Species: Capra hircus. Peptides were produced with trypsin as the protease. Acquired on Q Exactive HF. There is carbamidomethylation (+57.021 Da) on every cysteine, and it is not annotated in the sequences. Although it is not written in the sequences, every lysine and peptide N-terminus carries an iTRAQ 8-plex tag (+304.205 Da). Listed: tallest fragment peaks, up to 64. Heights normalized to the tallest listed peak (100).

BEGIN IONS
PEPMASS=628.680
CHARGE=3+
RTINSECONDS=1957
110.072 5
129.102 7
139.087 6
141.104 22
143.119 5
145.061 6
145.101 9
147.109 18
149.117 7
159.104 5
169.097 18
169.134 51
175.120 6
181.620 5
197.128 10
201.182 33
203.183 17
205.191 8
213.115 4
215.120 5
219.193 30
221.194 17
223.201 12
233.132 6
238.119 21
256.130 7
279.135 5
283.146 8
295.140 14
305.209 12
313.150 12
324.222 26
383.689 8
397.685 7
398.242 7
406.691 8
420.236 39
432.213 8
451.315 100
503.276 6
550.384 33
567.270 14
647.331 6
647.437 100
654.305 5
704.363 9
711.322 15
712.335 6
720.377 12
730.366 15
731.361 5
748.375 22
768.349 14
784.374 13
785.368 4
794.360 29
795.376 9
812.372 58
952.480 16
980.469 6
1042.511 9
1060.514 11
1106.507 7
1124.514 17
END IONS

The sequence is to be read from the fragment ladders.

The precursor m/z of 628.680 at charge 3+ translates to a neutral mass of 1883.018 Da.

y series, C-terminal end first, starting from the mass of water plus a proton (19.018):
y1 451.315: +432.297 = K(+304.21)
y2 550.384: +99.069 = V
y3 647.437: +97.053 = P
Taking the last y ion from MH+ leaves 1236.59 = an open gap

The b series goes from the N-terminus, and its starting value is a proton (1.007):
b1 420.236: +419.229 = D with the terminal +304.21
b2 567.270: +147.034 = M(+15.99)
b3 654.305: +87.035 = S
b4 711.322: +57.017 = G
b5 812.372: +101.050 = T
b7 980.469: +168.097 = tentatively A + P, order unknown
b9 1124.514: +144.045 = tentatively G + S, order unknown

From b 1124.514, y 647.437 and the neutral mass: 113.08 = L/I

Putting the steps together: DM[+15.9949]SGT{168.097}{144.045}LPVK. This is not a full sequence. L stands for leucine or isoleucine, which have the same mass.

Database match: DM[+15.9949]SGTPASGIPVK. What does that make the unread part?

- PA: calculated 168.090, observed 168.097
- SG: calculated 144.053, observed 144.045
Whole peptide: calculated 1883.028 Da, measured 1883.018.

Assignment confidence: 99%
Peak annotations:
y1	451.315
y2	550.384
y3	647.437
y3++	324.222
b1	420.236
b2	567.270
b3	654.305
b4	711.322
b5	812.372
b7	980.469
b9	1124.514
b2-CH4SO	503.276
b4-CH4SO	647.331
b5-CH4SO	748.375
b5-H2O	794.360
b9-CH4SO	1060.514
b9-H2O	1106.507
a5	784.374
SG internal	145.061
PA internal	169.097
PV-CO internal	169.134
PV internal	197.128
GTP-H2O internal	238.119
GTP internal	256.130
PASG internal	313.150
whole tag	305.209